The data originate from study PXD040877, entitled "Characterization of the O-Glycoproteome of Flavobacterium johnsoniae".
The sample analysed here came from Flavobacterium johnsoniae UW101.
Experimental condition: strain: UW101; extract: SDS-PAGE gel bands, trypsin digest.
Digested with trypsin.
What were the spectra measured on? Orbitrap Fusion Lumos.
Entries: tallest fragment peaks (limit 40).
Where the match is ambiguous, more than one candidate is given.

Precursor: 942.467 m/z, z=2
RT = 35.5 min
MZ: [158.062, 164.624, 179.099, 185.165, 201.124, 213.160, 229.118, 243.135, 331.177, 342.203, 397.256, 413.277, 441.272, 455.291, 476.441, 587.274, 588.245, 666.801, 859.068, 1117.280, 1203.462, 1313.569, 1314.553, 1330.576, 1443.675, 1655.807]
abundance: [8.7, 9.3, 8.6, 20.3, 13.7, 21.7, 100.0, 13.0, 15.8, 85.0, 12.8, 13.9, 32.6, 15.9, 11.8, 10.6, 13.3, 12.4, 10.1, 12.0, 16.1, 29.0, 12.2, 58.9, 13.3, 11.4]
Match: VELVLPWTDNTHNW(diox)K (0.10) / VELVLPW(diox)TDNTHNWK (0.10) / VEIVLPW(diox)TDNTHNWK (0.10) / something unlisted (0.70)
Neutral mass: 1882.919 Da
Marked peaks (top candidate):
LV-CO internal: 185.17
a2: 201.12
LV internal: 213.16
b2: 229.12
EL internal: 243.14
b3: 342.20
a4: 413.28
b4: 441.27
y10-NH3: 1313.57
y10: 1330.58
y11: 1443.68
y13: 1655.81